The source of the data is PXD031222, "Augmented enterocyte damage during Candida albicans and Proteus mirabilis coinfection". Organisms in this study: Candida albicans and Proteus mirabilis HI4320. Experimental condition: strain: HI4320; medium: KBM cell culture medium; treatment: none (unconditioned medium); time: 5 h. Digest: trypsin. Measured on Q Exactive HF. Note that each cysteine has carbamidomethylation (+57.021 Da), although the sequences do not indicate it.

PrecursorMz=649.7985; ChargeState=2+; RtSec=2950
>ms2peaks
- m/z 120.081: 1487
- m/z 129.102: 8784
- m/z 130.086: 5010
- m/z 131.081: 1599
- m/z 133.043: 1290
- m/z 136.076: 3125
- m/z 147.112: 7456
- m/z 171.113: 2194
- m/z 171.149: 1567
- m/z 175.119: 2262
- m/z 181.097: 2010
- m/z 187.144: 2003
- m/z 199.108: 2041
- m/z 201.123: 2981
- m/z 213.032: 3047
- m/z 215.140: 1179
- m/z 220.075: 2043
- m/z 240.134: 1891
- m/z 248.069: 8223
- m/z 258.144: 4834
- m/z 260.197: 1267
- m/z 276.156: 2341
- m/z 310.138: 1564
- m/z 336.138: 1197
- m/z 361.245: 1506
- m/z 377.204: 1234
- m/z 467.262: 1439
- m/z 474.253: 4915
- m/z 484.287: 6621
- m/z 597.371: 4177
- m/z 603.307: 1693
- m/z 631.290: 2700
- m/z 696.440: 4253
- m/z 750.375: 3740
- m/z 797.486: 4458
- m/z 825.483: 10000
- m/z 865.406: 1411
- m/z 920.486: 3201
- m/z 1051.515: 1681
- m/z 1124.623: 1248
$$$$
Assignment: SCMGLTGCATIK
Assignment confidence: very strong
Other contenders: none found
Elemental formula: C51H91N15O18S3
Matched intensity: 35%
Bonds covered: 6 of 11
From protein: Inosine-5'-monophosphate dehydrogenase (guaB, B4EY60)
Measured neutral mass: 1297.582 Da
Order not fixed by the main ion series: S1-C2, G4-L5, T6-A9
What each peak is:
m/z 147.112: y_1 +K
m/z 260.197: y_2 +I
m/z 361.245: y_3 +T
m/z 750.375: y_7
m/z 920.486: y_9 +GL
m/z 1051.515: y_10 +M
m/z 248.069: b_2 +SC
m/z 129.102: y_1-H2O
m/z 130.086: y_1-NH3
m/z 220.075: a_2
m/z 133.043: immonium C(cam)
Likely interfering peptide: RLVDIVEPTEK/2 at m/z 649.87, with y_2 276.156, y_3 377.204, y_4 474.253, b_4 484.287, b_5 597.371, b_6 696.440, b_7 825.483